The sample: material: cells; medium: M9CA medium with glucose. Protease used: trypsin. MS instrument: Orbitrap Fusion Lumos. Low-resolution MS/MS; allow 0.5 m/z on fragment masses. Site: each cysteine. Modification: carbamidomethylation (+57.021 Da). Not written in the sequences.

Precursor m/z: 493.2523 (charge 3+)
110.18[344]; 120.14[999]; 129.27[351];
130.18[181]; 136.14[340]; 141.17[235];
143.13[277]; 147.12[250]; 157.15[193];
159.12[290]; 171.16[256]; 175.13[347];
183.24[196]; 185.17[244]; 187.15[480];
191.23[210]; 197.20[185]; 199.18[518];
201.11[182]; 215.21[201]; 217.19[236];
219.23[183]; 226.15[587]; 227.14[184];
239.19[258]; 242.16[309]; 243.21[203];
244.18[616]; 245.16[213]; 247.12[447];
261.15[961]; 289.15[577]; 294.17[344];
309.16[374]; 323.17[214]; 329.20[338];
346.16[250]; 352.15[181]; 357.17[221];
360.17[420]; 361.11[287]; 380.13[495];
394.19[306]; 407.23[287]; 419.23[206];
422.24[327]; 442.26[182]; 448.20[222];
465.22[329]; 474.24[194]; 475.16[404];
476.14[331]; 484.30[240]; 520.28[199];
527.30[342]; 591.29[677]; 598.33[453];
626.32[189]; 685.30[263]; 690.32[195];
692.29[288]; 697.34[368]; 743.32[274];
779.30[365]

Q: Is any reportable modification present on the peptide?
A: Yes, as follows: oxidation on M13.

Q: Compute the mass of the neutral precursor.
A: Neutral mass: 1476.735 Da; formula: (m/z − 1.00728) × 3.

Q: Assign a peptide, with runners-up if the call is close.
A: GEGIACEAVALLM(+15.99)K
Confidence: 99%

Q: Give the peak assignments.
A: 147.12 y1, 159.12 a2, 187.15 b2, 244.18 b3, 294.17 y2, 357.17 b4, 407.23 y3, 520.28 y4, 591.29 y5, 690.32 y6

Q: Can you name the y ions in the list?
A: y1, y2, y3, y4, y5 and y6.

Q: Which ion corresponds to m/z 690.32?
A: m/z 690.32 corresponds to y6, i.e. the last 6 residues (VALLMK), charge 1+.

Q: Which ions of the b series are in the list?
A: b2, b3 and b4.

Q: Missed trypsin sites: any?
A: Missed cleavages: none.